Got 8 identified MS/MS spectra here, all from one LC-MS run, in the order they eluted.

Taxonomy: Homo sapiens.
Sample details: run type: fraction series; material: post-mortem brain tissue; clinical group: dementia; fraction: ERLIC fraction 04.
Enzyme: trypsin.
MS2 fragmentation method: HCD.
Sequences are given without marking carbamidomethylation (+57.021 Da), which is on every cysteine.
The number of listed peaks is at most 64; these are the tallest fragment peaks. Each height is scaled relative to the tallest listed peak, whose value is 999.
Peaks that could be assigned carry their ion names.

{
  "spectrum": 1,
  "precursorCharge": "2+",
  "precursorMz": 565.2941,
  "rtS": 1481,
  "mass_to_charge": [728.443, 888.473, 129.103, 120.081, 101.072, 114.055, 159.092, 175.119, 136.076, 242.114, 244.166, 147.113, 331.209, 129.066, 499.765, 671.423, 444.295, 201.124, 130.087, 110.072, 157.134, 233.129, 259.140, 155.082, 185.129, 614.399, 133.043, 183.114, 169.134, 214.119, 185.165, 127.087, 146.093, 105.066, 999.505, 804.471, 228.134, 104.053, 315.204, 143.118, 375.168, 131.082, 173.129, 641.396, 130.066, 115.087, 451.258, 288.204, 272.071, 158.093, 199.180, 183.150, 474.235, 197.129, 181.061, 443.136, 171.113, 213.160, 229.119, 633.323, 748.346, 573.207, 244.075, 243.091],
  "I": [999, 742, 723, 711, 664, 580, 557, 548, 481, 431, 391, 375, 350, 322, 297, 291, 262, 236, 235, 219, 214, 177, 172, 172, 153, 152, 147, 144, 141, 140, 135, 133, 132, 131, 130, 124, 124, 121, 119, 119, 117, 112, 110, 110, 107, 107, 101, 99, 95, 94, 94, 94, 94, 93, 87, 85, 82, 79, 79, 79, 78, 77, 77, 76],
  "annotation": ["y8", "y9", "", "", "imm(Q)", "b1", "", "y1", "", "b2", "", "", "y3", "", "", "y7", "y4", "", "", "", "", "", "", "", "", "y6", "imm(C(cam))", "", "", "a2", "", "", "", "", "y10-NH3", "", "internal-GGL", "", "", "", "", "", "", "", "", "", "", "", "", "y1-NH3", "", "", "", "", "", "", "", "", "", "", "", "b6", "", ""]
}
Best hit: (+42.01)-AQCGGGLLGVR (confidence 0.99)

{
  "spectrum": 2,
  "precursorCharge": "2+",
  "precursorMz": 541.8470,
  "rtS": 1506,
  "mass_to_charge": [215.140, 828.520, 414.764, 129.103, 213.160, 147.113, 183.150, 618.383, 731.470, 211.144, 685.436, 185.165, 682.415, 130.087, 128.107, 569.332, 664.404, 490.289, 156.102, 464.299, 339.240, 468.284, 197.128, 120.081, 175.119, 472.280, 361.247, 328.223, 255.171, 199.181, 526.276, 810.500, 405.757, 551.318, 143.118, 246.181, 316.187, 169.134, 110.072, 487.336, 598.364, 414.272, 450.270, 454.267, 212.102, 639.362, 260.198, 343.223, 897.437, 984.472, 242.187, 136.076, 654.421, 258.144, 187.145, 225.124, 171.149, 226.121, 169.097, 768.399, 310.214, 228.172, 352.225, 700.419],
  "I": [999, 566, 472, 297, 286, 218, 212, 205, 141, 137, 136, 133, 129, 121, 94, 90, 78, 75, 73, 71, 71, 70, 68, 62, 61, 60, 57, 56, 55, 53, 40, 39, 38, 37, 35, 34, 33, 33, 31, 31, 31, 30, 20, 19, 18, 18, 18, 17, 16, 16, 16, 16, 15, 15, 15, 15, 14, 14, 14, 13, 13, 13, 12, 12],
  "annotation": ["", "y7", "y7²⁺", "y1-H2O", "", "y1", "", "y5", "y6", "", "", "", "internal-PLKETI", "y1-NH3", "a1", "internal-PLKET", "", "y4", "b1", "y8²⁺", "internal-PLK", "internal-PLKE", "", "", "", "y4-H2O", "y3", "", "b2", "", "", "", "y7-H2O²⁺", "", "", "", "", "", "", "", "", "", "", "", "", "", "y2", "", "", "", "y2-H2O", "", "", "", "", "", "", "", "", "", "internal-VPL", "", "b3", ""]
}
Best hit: (+42.01)-LVPLKETIK (confidence 0.99)

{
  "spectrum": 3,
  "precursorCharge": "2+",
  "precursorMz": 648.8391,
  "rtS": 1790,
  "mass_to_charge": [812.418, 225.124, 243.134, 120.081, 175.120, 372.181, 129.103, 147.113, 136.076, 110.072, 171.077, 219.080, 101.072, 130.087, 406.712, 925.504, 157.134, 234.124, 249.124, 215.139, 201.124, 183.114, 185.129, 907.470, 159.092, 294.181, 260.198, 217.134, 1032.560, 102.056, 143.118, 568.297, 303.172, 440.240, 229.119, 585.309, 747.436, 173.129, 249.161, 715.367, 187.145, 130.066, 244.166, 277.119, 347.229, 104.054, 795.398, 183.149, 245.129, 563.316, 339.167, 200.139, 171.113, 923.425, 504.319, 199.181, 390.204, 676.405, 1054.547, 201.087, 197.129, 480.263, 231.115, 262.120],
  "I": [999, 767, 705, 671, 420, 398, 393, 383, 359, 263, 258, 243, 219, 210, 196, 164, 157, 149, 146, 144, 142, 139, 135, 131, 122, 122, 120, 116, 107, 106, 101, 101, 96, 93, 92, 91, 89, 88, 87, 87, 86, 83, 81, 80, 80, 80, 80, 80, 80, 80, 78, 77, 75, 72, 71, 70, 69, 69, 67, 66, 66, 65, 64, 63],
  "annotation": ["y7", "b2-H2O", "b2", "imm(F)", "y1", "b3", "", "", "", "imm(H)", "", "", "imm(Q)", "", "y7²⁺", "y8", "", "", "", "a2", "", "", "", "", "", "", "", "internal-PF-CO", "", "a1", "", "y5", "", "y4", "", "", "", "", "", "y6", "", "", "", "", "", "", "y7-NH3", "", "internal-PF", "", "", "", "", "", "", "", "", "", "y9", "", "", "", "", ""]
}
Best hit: (+42.01)-SLELPFQGAHR (confidence 0.99)

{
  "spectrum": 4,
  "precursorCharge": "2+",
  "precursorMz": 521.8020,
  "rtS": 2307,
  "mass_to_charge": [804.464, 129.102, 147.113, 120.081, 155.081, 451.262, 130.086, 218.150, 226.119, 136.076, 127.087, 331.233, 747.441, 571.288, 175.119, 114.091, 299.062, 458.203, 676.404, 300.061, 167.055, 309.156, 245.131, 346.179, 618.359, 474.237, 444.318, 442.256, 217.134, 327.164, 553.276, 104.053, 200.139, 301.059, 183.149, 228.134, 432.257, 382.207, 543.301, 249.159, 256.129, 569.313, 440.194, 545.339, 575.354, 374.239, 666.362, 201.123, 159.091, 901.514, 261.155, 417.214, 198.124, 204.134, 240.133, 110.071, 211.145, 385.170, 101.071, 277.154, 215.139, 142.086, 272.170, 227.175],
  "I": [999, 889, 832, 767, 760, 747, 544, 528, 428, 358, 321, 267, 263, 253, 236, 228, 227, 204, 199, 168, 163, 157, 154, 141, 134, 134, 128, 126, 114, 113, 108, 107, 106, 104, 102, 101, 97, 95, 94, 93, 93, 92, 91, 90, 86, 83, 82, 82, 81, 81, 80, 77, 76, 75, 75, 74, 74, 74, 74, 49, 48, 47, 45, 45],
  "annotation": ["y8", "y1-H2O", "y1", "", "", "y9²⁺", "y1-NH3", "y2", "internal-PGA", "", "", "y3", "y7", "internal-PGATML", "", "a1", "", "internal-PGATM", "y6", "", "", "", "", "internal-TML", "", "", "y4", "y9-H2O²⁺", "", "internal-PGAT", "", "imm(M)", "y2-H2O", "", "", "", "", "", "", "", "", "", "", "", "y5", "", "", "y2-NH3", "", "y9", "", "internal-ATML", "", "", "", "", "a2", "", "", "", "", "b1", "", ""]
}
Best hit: (+42.01)-VPGATMLLAK (confidence 0.99)

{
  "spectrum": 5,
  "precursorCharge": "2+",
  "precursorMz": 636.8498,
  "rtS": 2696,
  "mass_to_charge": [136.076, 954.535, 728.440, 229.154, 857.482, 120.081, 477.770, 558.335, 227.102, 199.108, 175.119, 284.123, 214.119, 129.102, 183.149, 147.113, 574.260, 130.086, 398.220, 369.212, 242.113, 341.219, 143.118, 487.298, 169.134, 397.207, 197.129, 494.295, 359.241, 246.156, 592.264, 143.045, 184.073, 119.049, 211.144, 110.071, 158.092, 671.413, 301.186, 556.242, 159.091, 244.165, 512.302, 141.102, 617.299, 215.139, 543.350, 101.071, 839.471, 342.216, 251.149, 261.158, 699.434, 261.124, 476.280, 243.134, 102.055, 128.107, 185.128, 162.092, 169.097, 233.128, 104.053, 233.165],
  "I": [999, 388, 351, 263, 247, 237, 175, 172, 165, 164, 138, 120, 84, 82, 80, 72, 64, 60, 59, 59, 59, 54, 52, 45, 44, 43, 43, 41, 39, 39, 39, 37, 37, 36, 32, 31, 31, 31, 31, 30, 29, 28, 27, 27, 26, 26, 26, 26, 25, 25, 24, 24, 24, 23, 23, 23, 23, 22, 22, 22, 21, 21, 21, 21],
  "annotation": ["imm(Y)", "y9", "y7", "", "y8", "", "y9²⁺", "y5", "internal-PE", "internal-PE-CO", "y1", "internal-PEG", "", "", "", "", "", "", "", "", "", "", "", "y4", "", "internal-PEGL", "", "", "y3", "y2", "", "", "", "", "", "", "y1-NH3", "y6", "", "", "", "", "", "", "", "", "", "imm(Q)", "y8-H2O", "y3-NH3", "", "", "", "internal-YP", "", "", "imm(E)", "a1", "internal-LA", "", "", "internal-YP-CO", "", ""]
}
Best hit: (+42.01)-LYPEGLAQLAR (confidence 0.99)

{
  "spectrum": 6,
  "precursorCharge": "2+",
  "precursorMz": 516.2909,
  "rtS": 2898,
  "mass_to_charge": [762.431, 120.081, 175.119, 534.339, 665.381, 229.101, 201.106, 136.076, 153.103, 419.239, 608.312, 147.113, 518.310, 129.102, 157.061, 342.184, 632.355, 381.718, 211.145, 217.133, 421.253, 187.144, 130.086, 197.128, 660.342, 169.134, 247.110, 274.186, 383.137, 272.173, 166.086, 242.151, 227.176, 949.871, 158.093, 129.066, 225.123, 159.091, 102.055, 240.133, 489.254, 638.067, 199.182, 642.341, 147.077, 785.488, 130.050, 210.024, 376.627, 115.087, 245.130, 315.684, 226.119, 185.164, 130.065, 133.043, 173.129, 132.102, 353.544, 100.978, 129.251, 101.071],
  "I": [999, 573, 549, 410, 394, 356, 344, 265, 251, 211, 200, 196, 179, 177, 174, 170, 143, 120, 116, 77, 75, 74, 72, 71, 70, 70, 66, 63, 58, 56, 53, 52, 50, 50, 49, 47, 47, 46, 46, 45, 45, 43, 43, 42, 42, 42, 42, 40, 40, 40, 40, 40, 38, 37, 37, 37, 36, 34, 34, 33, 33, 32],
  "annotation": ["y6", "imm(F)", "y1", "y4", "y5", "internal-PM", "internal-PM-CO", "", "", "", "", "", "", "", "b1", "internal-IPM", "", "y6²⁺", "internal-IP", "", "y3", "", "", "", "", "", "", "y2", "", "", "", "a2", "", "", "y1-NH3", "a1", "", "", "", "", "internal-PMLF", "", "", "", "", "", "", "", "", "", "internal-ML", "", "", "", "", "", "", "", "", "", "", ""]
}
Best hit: (+42.01)-NIPMLFVR (confidence 0.99)

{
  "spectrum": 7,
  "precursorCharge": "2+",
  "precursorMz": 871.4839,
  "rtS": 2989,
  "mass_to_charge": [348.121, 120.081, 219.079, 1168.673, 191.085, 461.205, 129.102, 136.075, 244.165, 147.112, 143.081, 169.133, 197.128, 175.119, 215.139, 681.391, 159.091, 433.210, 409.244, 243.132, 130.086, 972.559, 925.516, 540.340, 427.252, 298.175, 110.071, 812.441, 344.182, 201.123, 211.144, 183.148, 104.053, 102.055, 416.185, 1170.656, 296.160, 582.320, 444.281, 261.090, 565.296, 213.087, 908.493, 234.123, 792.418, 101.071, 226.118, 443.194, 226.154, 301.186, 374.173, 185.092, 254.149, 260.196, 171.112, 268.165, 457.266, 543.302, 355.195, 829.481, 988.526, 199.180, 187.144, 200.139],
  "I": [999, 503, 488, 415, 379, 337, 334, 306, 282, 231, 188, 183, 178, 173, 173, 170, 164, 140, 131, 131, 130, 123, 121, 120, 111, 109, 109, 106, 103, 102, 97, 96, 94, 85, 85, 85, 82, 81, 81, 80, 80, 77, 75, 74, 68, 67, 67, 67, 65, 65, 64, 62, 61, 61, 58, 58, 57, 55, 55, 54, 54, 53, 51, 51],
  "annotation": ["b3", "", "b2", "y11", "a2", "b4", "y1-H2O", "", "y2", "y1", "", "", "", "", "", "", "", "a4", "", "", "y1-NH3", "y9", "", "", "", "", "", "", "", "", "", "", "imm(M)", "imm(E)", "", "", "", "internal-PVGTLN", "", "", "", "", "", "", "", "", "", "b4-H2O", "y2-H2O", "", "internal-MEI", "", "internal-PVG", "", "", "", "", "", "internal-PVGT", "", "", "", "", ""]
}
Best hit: SMEILPVGTLNVMLPK (confidence 0.90)

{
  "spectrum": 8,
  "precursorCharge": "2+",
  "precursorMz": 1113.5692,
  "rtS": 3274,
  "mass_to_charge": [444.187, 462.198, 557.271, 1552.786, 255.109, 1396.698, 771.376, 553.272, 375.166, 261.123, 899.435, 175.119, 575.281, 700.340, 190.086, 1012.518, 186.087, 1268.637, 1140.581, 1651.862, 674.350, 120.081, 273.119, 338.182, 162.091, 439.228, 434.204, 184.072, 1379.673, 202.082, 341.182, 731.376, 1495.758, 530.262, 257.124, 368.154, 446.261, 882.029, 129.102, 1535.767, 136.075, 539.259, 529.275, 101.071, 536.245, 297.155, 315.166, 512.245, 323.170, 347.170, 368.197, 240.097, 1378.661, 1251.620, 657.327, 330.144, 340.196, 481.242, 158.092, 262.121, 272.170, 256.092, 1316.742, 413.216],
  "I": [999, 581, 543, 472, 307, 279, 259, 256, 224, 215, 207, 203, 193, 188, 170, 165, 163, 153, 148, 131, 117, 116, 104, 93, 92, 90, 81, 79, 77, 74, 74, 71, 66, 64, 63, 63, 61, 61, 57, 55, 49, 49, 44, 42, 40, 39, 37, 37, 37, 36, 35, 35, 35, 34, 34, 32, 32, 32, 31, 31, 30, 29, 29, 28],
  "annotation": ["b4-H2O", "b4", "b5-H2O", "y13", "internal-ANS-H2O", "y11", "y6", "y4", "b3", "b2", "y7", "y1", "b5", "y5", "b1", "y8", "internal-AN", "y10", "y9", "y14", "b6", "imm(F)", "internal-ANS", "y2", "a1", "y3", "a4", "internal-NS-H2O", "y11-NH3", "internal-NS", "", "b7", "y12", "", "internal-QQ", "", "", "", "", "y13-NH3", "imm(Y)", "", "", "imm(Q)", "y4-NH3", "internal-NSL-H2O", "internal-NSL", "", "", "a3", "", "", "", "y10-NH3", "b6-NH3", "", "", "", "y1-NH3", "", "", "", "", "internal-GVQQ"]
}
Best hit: (+42.01)-FANSLVGVQQQLQAFNTYR (confidence 0.99)